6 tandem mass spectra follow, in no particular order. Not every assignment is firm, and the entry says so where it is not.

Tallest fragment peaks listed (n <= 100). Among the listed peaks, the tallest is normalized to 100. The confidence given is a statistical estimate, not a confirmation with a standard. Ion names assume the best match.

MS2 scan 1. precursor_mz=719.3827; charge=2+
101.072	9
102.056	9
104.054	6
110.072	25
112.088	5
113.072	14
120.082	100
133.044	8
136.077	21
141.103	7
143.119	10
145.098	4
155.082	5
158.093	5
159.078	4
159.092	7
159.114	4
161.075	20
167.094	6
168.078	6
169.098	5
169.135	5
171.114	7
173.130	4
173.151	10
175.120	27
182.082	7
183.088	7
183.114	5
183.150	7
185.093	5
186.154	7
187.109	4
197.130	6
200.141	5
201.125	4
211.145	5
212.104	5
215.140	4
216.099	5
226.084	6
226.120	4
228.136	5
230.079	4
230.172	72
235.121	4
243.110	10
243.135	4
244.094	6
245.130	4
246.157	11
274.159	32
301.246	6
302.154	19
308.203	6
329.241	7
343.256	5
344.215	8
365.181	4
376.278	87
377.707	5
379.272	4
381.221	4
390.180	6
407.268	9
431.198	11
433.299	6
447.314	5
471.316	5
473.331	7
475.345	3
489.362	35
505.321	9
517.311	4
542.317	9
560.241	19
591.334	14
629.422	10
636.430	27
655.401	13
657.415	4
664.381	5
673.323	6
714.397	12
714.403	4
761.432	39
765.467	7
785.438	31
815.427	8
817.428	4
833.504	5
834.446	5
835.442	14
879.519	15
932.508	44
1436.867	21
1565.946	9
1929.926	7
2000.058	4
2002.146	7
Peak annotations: none made
ID: not identified
Observed mass: 1436.751 Da

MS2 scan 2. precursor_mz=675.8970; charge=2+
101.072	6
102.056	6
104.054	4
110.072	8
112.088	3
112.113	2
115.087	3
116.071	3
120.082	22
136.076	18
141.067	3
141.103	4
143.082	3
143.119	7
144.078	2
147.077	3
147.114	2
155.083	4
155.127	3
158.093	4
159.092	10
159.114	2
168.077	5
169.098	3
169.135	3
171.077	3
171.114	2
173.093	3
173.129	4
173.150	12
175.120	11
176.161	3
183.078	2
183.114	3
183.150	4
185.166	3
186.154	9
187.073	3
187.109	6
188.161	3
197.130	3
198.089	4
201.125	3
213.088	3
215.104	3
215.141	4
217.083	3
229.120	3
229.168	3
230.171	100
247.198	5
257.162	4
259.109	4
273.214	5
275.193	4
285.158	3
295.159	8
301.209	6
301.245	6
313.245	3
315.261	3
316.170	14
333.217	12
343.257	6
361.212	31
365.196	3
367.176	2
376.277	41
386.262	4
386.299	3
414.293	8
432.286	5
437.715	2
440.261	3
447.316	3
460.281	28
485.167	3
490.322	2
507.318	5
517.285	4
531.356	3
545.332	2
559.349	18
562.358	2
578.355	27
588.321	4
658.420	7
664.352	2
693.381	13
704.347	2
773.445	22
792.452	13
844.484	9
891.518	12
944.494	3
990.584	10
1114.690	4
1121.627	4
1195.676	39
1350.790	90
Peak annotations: 376.277 y1, 447.316 y2, 578.355 y3, 891.518 y6, 990.584 y7, 361.212 b1, 460.281 b2, 773.445 b5, 333.217 a1, 432.286 a2, 1350.790 prec, 316.170 int(IMA), 102.056 Imm-E, 104.054 Imm-M, 230.171 tag ion
ID: [TMT6plex]-MVAEIMAK[TMT6plex]
Confidence: low
Observed mass: 1349.779 Da

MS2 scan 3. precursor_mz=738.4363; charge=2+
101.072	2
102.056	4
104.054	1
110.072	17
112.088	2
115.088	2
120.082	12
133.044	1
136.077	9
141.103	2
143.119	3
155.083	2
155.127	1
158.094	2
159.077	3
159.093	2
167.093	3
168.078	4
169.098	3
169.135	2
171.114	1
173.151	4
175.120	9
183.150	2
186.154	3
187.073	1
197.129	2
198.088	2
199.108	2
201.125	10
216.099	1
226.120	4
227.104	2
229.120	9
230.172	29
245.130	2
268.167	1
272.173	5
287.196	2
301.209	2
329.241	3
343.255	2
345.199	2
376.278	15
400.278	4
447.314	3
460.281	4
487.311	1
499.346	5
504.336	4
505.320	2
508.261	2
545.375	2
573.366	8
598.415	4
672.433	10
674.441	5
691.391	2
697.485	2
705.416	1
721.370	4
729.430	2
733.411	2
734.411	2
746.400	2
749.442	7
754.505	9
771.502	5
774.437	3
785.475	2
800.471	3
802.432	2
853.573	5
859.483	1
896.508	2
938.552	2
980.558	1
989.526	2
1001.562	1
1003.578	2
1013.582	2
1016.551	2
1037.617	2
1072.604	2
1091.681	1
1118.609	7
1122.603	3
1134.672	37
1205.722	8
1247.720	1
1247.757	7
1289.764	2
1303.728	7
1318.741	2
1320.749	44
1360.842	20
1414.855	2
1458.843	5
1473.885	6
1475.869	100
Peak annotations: none made
ID: not identified
Observed mass: 1474.858 Da

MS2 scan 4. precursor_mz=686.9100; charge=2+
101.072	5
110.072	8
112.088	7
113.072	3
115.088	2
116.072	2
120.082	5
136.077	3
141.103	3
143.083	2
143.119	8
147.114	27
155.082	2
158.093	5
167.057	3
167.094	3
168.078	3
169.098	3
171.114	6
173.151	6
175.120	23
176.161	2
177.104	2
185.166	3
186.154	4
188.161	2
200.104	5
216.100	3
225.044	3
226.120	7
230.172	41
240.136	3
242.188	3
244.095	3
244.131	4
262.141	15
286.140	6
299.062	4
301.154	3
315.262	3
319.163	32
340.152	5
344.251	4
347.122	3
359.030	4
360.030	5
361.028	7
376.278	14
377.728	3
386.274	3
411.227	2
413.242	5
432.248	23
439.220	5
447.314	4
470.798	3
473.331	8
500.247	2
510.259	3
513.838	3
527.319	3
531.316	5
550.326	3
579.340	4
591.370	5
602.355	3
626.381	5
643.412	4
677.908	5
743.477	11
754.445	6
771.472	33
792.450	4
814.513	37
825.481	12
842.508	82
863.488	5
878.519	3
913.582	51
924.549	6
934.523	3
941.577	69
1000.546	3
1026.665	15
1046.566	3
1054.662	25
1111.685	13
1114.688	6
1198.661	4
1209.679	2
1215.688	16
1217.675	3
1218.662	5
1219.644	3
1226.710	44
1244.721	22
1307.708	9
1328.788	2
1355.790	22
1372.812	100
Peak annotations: none made
ID: no reliable match
Observed mass: 1371.805 Da

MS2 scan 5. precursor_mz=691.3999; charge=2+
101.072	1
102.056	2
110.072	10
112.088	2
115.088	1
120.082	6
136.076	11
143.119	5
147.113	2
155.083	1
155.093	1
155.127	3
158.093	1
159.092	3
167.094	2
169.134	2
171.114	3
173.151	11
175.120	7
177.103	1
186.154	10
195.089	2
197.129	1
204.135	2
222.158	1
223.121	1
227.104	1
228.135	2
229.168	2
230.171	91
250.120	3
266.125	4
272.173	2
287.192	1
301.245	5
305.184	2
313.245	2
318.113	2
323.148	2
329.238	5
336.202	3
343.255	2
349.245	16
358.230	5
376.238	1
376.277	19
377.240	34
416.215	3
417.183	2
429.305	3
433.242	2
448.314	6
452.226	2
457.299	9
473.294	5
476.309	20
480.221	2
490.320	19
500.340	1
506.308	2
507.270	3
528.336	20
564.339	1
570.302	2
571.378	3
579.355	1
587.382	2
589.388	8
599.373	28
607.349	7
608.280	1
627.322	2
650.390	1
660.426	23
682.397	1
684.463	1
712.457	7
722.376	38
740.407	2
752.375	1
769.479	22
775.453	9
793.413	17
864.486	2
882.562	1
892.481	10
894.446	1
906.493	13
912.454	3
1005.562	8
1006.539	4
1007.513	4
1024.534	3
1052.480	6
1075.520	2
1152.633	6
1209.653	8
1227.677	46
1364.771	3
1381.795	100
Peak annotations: 376.277 y1, 722.376 y4, 793.413 y5, 906.493 y6, 329.238 b1, 476.309 b2, 589.388 b3, 660.426 b4, 1006.539 b7, 571.378 b3-H2O, 301.245 a1, 448.314 a2, 682.397 prec-H2O^2+, 1381.795 prec, 102.056 Imm-E, 120.082 Imm-F, 230.171 tag ion
ID: [TMT6plex]-VFLAC[Carbamidomethyl]EGK[TMT6plex]
Confidence: low
Observed mass: 1380.785 Da

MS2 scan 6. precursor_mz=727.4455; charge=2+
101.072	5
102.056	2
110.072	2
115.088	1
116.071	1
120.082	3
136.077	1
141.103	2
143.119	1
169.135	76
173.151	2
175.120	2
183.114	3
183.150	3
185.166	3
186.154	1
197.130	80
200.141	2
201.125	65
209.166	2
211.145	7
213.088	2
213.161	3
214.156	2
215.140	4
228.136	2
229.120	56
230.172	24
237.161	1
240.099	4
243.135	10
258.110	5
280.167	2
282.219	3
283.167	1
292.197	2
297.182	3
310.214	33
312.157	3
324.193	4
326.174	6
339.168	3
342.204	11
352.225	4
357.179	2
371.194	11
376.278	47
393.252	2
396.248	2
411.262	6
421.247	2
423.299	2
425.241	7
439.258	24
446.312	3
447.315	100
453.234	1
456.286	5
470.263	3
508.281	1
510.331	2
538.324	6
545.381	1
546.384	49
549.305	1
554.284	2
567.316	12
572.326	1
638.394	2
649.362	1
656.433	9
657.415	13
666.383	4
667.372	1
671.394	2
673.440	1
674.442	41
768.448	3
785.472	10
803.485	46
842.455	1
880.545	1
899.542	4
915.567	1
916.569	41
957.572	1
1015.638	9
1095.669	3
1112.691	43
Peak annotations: none made
ID: no peptide assigned
Observed mass: 1452.876 Da

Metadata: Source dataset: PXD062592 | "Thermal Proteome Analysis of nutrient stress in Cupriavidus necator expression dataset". The sample originates from Cupriavidus necator H16. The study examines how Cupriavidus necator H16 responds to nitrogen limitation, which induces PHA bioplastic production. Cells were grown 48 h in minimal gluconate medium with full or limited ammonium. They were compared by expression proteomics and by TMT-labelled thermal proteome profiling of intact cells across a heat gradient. Enzyme: trypsin. Which instrument? Q Exactive. Charge deconvolution was applied to those fragments whose charge was readable.